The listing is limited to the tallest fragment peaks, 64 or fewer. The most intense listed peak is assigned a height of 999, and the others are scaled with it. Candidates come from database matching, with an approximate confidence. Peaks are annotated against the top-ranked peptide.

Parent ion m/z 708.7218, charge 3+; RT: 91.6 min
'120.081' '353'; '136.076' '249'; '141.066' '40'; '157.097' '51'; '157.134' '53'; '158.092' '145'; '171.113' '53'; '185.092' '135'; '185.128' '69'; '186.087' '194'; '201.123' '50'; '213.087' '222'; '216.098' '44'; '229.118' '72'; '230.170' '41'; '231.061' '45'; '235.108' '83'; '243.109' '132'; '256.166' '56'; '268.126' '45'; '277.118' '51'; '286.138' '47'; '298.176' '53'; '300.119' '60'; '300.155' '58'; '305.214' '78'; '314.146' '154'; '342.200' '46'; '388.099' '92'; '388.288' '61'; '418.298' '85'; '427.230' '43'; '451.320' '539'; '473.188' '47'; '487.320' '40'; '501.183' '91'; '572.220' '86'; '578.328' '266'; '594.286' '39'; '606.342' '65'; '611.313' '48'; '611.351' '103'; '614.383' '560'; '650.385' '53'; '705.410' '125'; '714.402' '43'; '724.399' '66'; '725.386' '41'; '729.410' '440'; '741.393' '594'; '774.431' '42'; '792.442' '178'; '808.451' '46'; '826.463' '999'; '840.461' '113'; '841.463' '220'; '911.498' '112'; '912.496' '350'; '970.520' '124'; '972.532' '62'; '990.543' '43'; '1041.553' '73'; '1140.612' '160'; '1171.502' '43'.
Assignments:
m/z 136.076: imm. Y
m/z 157.097: int SP-CO
m/z 157.134: int AL-CO
m/z 158.092: a2
m/z 171.113: int LG
m/z 185.092: int SP
m/z 185.128: int AL
m/z 186.087: b2
m/z 201.123: int LD-CO
m/z 213.087: int PD
m/z 216.098: int GAS
m/z 229.118: int LD
m/z 243.109: b3
m/z 286.138: int DLG
m/z 300.119: int SPD
m/z 305.214: whole tag
m/z 314.146: b4
m/z 342.200: int LLD
m/z 427.230: b5
m/z 451.320: y1
m/z 611.313: b7-H2O
m/z 614.383: y2
m/z 724.399: b8-H2O
m/z 725.386: b8-NH3
m/z 729.410: y3
m/z 808.451: y4-H2O
m/z 826.463: y4
m/z 840.461: y13-H2O²⁺
m/z 970.520: b10
m/z 1041.553: y7
Assignment: NAGALTTLLDLGASPDYK[TMTpro] - high, 99%
Modified residues: a TMTpro tag on K18 | Chemical formula: C88[13C]7H155N21[15N]2O31 | Share of listed intensity explained: 56% | Bond coverage: 10 of 17 | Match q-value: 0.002 | Order not shown by the fragments: N1-A2, T6-D10, G12-S14

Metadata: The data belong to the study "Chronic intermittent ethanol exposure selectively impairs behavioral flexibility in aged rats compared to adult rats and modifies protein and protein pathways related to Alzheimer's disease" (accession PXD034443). Biological source: Rattus norvegicus. Sample conditions: material: hippocampus; time: aged (70 weeks old at start); tmt mix: ethanol gavage and water gavage rats; fraction: 2. The enzyme used for digestion was trypsin. Note that the instrument was Q Exactive HF.